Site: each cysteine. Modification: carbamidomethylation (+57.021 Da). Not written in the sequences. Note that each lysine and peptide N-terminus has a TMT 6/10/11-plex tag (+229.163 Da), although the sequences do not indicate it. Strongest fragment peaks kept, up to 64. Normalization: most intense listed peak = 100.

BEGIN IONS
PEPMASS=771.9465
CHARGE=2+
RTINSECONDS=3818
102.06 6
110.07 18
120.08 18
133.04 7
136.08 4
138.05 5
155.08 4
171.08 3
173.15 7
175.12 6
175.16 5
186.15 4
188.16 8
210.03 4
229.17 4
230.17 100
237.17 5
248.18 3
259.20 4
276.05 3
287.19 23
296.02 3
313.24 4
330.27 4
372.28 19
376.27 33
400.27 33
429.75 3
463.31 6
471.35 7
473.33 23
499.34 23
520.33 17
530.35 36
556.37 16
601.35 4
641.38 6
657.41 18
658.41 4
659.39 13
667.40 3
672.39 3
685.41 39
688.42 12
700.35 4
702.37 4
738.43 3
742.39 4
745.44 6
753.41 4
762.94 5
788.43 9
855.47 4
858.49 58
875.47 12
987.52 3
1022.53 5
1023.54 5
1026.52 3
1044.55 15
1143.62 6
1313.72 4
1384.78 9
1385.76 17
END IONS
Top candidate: GIVGEP(ox)GPAGSK, tentative; or GLVGEP(ox)GPAGSK, tentative
The I/L forms fit the peaks equally well.
Precursor neutral mass: 1541.878 Da
Interpreted peaks for the leading candidate:
m/z 376.27: y1+
m/z 463.31: y2+
m/z 520.33: y3+
m/z 688.42: y5+
m/z 745.44: y6+
m/z 858.49: y7+
m/z 429.75: y7++
m/z 987.52: y8+
m/z 1044.55: y9+
m/z 1143.62: y10+
m/z 287.19: b1+
m/z 400.27: b2+
m/z 499.34: b3+
m/z 556.37: b4+
m/z 685.41: b5+
m/z 855.47: b7+
m/z 667.40: b5-H2O+
m/z 259.20: a1+
m/z 372.28: a2+
m/z 471.35: a3+
m/z 657.41: a5+
m/z 762.94: p-H2O++
m/z 155.08: int(GP)
m/z 171.08: int(P(ox)G)
m/z 102.06: immonium E
m/z 230.17: intact tag

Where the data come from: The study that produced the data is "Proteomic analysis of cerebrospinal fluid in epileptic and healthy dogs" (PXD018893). The sample originates from Canis lupus familiaris. Protease used: trypsin. The instrument used was Q Exactive Plus.